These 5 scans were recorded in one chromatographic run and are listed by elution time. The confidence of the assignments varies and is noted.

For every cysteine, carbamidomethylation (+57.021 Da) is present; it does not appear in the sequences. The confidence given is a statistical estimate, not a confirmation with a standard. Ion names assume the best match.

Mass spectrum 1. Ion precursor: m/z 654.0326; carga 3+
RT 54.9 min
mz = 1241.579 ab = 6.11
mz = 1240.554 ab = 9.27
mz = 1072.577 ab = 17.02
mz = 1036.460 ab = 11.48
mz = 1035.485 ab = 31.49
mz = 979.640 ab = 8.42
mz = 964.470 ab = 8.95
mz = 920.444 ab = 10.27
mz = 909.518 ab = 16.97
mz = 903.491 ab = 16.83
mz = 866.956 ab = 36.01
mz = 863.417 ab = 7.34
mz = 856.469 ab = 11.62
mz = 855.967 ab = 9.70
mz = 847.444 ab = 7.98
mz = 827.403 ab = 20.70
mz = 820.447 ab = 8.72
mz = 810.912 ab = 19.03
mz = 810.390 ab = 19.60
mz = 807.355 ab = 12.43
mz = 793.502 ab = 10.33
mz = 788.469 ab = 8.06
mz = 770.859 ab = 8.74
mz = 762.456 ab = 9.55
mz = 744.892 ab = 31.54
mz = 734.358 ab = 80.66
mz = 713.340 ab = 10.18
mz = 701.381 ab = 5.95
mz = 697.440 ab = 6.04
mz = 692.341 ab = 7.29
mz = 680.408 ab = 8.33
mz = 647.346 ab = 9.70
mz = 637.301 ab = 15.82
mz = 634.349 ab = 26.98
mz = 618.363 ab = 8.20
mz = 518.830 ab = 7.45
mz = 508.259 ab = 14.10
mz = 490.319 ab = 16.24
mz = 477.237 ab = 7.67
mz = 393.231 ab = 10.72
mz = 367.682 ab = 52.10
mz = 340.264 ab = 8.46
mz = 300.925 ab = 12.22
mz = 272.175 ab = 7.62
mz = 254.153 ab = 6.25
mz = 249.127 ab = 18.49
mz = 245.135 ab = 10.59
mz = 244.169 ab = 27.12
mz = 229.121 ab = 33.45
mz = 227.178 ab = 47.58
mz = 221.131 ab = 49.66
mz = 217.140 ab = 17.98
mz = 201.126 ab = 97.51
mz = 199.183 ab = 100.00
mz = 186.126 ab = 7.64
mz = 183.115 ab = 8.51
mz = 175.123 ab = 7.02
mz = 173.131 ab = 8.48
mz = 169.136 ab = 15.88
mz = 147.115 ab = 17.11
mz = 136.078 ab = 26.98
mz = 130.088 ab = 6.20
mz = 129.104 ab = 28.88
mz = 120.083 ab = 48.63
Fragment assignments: 147.115 is y1 +K, 634.349 is y6, 909.518 is y8 +FK, 1072.577 is y9 +Y, 701.381 is y12²⁺ +TDL, 744.892 is y13²⁺ +S, 866.956 is y15²⁺ +LM, 227.178 is b2 +LI, 340.264 is b3 +L, 856.469 is b15²⁺, 129.104 is y1-H2O, 130.088 is y1-NH3, 199.183 is a2, 120.083 is Imm-F, 136.078 is Imm-Y
Peptide call: LILMSTDLYFKPTTSTK as its M+1 isotope
Est. probability: 0.99
Protein match: Uncharacterized protein (RAK27_05100, A0AAW9JTT9); Residues whose order the peaks leave open: T6-L8, F10-K11, P12-S15

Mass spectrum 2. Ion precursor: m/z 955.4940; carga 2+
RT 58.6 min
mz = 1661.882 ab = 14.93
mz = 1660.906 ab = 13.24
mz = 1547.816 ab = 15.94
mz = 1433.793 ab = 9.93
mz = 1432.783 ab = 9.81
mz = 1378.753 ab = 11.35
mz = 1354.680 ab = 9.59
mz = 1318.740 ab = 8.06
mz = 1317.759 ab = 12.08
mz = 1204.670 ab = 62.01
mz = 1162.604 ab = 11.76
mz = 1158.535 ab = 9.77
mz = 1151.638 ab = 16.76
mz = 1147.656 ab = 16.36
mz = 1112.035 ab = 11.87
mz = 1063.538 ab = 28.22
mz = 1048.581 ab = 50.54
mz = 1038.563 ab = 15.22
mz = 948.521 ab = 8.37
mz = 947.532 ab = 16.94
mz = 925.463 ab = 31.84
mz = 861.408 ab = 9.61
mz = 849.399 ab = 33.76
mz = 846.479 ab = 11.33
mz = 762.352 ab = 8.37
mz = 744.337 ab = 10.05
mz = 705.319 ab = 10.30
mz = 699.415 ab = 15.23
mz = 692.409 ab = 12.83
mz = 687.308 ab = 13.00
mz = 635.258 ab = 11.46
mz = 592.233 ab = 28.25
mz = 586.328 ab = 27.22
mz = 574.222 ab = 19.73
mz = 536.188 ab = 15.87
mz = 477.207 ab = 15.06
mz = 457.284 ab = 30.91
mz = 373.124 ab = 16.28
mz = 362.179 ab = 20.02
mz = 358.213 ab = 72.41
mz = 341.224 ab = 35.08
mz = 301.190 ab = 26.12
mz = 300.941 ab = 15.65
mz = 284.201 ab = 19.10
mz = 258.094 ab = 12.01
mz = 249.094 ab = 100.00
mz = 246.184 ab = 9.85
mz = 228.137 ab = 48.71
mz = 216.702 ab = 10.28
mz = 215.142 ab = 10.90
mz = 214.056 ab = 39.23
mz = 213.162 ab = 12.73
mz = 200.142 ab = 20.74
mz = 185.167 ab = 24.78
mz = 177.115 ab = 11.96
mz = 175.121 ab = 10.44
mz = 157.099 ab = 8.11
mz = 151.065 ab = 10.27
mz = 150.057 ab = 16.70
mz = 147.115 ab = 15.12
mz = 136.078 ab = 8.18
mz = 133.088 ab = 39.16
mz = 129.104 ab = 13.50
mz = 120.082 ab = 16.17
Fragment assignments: 147.115 is y1 +K, 301.190 is y3 +PG, 358.213 is y4 +G, 457.284 is y5 +V, 586.328 is y6 +E, 699.415 is y7 +I, 846.479 is y8 +F, 947.532 is y9 +T, 1048.581 is y10 +T, 1147.656 is y11 +V, 1204.670 is y12 +G, 1317.759 is y13 +L, 1432.783 is y14 +D, 1547.816 is y15 +D, 1660.906 is y16 +I, 249.094 is b2 +TM[Oxidation], 362.179 is b3 +I, 477.207 is b4 +D, 592.233 is b5 +D, 705.319 is b6 +L, 762.352 is b7 +G, 861.408 is b8 +V, 129.104 is y1-H2O, 574.222 is b5-H2O, 687.308 is b6-H2O, 744.337 is b7-H2O, 157.099 is int(GV), 120.082 is Imm-F, 1433.793 is y14 iso1
Peptide call: TM[Oxidation]IDDLGVTTFIEVGPGK as its M+1 isotope
Est. probability: 0.99
Protein match: Malonyl CoA-acyl carrier protein transacylase (fabD, A0AAW9K019); Residues whose order the peaks leave open: T1-M2, P16-G17

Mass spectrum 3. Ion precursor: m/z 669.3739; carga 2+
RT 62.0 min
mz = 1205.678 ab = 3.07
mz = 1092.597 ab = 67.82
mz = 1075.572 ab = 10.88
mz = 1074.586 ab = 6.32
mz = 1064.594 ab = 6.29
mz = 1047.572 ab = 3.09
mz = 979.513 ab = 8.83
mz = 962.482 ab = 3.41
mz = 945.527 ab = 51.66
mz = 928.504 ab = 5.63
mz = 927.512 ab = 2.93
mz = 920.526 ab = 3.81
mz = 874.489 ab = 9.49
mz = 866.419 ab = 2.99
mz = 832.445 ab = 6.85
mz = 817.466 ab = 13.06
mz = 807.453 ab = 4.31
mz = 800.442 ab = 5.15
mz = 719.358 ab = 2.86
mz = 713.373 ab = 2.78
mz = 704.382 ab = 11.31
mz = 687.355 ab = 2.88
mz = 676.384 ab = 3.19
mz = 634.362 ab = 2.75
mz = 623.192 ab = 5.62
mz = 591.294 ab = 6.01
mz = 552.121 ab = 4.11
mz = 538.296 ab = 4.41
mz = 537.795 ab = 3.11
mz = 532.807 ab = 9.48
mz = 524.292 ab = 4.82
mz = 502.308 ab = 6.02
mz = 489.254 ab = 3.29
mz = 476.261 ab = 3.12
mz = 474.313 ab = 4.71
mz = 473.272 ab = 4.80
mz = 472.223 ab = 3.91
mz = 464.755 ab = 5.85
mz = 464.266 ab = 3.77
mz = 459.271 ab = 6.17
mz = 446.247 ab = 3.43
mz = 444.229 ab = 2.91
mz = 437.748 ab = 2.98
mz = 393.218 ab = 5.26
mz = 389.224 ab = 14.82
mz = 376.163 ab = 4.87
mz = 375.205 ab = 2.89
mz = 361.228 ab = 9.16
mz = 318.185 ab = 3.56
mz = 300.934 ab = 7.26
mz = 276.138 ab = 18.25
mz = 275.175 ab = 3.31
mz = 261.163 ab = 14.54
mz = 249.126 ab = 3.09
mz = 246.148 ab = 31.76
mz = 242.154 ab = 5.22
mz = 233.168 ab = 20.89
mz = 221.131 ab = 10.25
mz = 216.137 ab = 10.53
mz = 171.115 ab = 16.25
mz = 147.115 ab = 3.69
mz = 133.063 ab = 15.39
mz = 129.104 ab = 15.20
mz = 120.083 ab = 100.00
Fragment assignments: 133.063 is y2 +GG, 246.148 is y3 +I, 393.218 is y4 +F, 634.362 is y7 +LGA, 216.137 is b2 +SK, 444.229 is b5 +NGG, 591.294 is b6 +F, 704.382 is b7 +L, 817.466 is b8 +L, 874.489 is b9 +G, 437.748 is b9²⁺, 945.527 is b10 +A, 473.272 is b10²⁺, 1092.597 is b11 +F, 1205.678 is b12 +I, 375.205 is y4-H2O, 687.355 is b7-NH3, 800.442 is b8-NH3, 927.512 is b10-H2O, 928.504 is b10-NH3, 464.266 is b10-H2O²⁺, 464.755 is b10-NH3²⁺, 1074.586 is b11-H2O, 1075.572 is b11-NH3, 537.795 is b11-H2O²⁺, 676.384 is a7, 1064.594 is a11, 171.115 is int(LG), 233.168 is int(FL-CO), 242.154 is int(LGA), 261.163 is int(FL), 276.138 is int(GAF), 318.185 is int(GFL), 389.224 is int(LGAF), 120.083 is Imm-F
Peptide call: SKNGGFLLGAFIGG
Est. probability: 0.98
Protein match: YtxH domain-containing protein (RAK27_06805, A0AAW9K207); Residues whose order the peaks leave open: S1-K2, N3-G5

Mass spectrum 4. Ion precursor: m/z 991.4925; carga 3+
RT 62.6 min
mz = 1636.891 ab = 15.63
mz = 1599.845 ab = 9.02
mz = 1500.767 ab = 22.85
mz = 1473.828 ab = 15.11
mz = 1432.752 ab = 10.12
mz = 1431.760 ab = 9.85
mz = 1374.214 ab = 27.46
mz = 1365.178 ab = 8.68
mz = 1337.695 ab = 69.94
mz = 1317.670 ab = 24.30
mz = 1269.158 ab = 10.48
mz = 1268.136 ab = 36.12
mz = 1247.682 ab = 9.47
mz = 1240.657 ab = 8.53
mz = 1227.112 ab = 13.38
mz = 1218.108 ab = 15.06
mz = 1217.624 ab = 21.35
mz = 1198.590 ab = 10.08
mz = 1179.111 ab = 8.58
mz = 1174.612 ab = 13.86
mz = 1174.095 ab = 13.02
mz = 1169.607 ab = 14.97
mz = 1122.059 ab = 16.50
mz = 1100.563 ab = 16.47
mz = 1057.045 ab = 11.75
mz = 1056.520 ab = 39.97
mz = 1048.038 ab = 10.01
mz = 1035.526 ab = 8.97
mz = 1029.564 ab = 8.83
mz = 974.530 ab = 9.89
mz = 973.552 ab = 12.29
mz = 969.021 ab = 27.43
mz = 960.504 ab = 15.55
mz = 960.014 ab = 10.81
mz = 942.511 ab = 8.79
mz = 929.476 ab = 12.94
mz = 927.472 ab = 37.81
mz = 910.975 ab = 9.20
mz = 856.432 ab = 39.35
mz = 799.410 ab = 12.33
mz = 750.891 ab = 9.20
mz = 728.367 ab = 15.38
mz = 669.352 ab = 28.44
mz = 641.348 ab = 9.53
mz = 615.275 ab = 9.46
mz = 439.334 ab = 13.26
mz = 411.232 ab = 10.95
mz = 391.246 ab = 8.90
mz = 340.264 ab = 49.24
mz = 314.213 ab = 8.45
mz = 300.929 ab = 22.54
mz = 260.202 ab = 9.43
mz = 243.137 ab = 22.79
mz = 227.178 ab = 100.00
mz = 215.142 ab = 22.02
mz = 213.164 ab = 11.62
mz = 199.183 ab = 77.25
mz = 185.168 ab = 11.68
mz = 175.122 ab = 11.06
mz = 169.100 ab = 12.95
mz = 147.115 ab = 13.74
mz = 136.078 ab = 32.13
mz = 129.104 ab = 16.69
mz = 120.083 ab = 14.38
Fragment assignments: 175.122 is y1 +R, 1431.760 is y13, 910.975 is y16²⁺ +EFI, 1056.520 is y18²⁺ +QY, 1122.059 is y19²⁺ +M, 243.137 is b2 +IE, 615.275 is b5 +EDQ, 728.367 is b6 +L, 1048.038 is y18-NH3²⁺, 1169.607 is y20-H2O²⁺, 215.142 is a2, 120.083 is Imm-F, 136.078 is Imm-Y, 1432.752 is y13 iso1
Peptide call: IEEDQLMQYEFIADAHTGSILDLYR as its M+2 isotope
Est. probability: 0.80

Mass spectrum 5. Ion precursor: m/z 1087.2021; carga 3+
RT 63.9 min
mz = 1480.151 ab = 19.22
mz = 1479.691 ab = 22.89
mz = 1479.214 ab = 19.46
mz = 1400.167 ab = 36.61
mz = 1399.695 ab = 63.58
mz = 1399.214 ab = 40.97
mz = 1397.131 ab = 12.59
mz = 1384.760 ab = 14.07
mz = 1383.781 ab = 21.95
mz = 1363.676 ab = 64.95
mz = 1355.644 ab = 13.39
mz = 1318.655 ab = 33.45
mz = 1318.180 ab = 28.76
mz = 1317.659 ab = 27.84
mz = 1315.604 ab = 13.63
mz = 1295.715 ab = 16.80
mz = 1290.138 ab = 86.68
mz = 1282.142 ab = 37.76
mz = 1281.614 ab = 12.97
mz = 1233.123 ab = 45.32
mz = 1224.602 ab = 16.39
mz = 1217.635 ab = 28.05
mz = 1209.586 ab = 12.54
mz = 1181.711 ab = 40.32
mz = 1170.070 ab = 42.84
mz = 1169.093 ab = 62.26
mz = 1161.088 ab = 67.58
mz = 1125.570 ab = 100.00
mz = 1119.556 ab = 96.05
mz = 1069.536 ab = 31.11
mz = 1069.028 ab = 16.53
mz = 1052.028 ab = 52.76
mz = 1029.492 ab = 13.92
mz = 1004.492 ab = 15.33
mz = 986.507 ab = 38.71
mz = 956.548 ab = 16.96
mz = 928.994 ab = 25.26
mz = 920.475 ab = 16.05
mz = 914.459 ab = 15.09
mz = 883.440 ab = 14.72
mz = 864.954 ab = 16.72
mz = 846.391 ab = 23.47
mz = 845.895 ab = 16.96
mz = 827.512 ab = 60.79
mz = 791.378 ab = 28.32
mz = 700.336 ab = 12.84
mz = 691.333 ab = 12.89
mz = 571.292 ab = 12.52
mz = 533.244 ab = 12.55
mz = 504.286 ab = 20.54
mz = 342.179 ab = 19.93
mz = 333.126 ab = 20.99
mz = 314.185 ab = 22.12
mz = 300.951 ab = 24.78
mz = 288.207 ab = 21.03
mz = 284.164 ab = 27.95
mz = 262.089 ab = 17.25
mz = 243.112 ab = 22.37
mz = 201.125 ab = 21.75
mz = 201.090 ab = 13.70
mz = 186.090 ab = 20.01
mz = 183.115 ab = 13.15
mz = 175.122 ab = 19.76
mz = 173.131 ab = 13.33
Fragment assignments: 175.122 is y1 +R, 691.333 is y11²⁺, 791.378 is y13²⁺ +AE, 883.440 is y15²⁺ +AI, 1004.492 is y17²⁺ +EL, 1069.028 is y18²⁺ +E, 1119.556 is y19²⁺ +T, 1169.093 is y20²⁺ +V, 1233.123 is y21²⁺ +Q, 1290.138 is y22²⁺ +N, 1363.676 is y23²⁺ +F, 1399.214 is y24²⁺ +A, 1479.214 is y25²⁺ +C, 201.125 is b2 +VT, 533.244 is b5 +TCA, 1224.602 is y21-NH3²⁺, 1281.614 is y22-NH3²⁺, 183.115 is b2-H2O, 284.164 is b3-H2O, 173.131 is a2, 333.126 is int(TCA), 342.179 is int(NQV), 1069.536 is y18²⁺ iso1
Peptide call: VTTCAFNQVTEELAIAEGEGDRTLEYWR as its M+1 isotope
Est. probability: 0.90
Protein match: ASCH domain-containing protein (RAK27_02920, A0AAW9K1E6); Residues whose order the peaks leave open: V1-T2, E12-L13, A14-I15, A16-E17, G18-W27

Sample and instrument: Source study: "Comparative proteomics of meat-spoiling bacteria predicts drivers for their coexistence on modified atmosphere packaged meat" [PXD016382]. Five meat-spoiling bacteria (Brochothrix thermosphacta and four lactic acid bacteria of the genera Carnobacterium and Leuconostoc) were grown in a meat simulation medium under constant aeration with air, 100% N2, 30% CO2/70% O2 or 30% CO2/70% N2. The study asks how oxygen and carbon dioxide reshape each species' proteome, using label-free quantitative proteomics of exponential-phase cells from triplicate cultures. The sample: material: bacterial cells; medium: meat simulation medium; time: exponential growth phase. The digestion used trypsin. Mass spectrometer: Q Exactive HF-X. Fragmentation method: HCD.